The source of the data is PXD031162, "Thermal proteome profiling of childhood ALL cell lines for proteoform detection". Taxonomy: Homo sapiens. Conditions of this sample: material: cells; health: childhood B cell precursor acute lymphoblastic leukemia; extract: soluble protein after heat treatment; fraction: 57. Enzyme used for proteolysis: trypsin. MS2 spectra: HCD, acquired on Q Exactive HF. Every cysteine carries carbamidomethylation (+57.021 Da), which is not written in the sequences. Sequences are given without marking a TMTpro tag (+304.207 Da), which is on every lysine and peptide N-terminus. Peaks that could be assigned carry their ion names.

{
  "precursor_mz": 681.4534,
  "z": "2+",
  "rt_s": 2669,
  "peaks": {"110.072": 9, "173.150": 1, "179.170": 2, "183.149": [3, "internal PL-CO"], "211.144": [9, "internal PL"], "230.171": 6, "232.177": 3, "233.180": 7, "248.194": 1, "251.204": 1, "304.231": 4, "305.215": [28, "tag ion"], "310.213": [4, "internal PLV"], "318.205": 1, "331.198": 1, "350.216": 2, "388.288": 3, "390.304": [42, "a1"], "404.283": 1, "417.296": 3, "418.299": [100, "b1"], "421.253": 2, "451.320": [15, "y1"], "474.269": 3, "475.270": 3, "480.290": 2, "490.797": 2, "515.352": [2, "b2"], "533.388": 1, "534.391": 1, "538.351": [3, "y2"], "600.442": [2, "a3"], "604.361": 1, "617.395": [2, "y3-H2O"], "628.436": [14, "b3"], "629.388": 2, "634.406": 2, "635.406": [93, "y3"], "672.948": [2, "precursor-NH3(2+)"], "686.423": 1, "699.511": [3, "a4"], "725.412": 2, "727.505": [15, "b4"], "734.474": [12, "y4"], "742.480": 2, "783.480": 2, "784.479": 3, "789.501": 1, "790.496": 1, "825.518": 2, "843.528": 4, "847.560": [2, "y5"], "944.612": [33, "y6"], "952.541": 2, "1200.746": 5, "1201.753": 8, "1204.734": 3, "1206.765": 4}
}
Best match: IPLVPSK
Est. probability: 50%
Runners-up: LPLVPSK - 50%
I/L variants: identical fragment masses.